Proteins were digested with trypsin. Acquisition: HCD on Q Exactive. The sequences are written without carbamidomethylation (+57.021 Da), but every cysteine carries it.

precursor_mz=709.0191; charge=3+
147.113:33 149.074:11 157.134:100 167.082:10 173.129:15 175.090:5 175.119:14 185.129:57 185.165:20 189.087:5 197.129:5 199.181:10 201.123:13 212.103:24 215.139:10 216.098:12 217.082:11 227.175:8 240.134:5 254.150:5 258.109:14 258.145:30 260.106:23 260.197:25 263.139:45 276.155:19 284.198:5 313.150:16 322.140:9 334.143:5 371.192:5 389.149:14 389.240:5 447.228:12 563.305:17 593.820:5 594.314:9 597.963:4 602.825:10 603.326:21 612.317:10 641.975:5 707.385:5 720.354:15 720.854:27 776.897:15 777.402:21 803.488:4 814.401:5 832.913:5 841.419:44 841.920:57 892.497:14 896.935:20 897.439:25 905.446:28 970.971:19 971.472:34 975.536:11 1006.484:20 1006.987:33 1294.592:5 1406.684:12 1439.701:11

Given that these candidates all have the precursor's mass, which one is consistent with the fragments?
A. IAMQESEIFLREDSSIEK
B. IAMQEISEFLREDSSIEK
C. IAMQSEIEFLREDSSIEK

Choice B, IAMQEISEFLREDSSIEK.

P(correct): 0.99
Interpreted peaks: 147.113 y1; 157.134 a2; 173.129 int. IS-28; 185.129 b2; 189.087 int. SE-28; 201.123 int. IS; 217.082 int. SE; 258.109 int. QE; 258.145 y2-18; 260.106 int. MQ; 276.155 y2; 371.192 int. QEI; 389.149 int. MQE; 389.240 y3; 563.305 y5; 612.317 y10^2; 720.354 y12^2; 776.897 y13^2; 777.402 y13^2 M+1; 832.913 y14-17^2; 841.419 y14^2; 841.920 y14^2 M+1; 896.935 y15-17^2; 897.439 y15-17^2 M+1; 905.446 y15^2; 970.971 y16^2; 971.472 y16^2 M+1; 1006.484 y17^2; 1006.987 y17^2 M+1; 1439.701 y12